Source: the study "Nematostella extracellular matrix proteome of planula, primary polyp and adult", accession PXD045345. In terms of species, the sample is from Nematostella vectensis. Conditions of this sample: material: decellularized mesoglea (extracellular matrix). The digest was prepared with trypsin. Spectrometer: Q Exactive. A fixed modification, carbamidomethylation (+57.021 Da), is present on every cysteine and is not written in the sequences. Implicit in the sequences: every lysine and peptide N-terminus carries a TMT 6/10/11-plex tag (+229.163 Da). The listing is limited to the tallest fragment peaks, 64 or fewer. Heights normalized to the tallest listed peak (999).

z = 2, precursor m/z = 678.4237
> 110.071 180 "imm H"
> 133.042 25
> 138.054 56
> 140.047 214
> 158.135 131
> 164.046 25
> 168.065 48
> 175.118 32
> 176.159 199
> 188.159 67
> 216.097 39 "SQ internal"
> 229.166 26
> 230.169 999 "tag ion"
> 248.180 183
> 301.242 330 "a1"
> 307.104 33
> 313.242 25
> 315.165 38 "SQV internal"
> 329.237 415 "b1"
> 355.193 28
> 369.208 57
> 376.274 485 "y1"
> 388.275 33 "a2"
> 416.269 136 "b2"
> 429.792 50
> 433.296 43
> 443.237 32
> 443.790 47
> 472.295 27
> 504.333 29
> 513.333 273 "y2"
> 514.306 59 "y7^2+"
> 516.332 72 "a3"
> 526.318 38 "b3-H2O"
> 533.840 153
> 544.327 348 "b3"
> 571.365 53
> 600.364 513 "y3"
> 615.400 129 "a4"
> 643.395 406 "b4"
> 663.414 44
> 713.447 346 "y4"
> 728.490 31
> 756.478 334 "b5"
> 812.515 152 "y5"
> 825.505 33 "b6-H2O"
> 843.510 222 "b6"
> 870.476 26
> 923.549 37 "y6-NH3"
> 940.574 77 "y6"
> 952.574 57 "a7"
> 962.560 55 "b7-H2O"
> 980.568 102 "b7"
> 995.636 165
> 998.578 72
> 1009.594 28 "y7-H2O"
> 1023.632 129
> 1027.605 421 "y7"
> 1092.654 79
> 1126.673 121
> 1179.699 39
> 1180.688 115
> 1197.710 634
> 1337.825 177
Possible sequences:
#1 VSQVISHK (99%)
Modified residues: only the fixed ones
Formula: C55[13C]8H108N14[15N]2O16
Theoretical neutral mass: 1354.8338 Da
Precursor error: -0.7 ppm
Bond coverage: 7 of 7
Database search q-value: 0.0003
Source protein: Peptidase S1 domain-containing protein (NEMVEDRAFT_v1g199428, A7RMT5)
Location: 102-109
Species: Nematostella vectensis
Precursor neutral mass: 1354.833 Da